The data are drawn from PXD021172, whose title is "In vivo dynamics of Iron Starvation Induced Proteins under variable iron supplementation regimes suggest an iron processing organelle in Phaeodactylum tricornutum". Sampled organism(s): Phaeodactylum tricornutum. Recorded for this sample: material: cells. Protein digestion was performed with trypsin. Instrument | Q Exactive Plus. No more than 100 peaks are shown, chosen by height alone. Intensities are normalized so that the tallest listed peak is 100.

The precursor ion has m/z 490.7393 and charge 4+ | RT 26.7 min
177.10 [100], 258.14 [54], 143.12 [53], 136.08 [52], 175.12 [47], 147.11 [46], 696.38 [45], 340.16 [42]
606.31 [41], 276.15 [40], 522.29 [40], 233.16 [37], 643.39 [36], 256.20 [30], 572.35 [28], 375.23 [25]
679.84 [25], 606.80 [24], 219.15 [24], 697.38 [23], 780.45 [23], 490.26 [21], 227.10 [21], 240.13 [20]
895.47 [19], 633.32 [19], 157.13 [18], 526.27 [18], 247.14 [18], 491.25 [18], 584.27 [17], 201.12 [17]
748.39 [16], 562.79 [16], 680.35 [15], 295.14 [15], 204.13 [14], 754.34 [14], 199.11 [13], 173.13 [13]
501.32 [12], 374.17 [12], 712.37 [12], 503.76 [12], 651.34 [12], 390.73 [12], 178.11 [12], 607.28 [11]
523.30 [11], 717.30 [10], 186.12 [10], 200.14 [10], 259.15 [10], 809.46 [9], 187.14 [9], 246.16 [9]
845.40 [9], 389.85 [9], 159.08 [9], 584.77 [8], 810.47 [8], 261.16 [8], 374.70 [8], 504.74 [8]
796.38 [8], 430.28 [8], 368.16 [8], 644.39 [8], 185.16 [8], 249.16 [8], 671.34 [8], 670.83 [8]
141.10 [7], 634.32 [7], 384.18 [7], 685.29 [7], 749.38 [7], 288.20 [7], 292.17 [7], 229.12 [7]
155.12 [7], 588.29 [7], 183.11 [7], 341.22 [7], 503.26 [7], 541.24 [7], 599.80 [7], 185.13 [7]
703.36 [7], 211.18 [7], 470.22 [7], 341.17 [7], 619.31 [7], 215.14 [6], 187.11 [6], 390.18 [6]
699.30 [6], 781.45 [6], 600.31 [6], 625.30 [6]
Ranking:
#1 (cam)-FYKEETKNDPEFVEK 0.70
Precursor neutral mass: 1958.928 Da
Labelled peaks: 136.08 -> imm(Y), 147.11 -> y1+, 177.10 -> a1+, 178.11 -> a1+ 13C, 258.14 -> y2-H2O+, 259.15 -> y2-H2O+ 13C, 276.15 -> y2+, 340.16 -> a2+, 368.16 -> b2+, 374.17 -> internal PEF, 374.70 -> y6++, 375.23 -> y3+, 522.29 -> y4+, 523.30 -> y4+ 13C, 607.28 -> b4-H2O+, 625.30 -> b4+, 633.32 -> y5-H2O+, 634.32 -> y5-H2O+ 13C, 651.34 -> y5+, 748.39 -> y6+, 749.38 -> y6+ 13C, 754.34 -> b5+, 845.40 -> y7-H2O+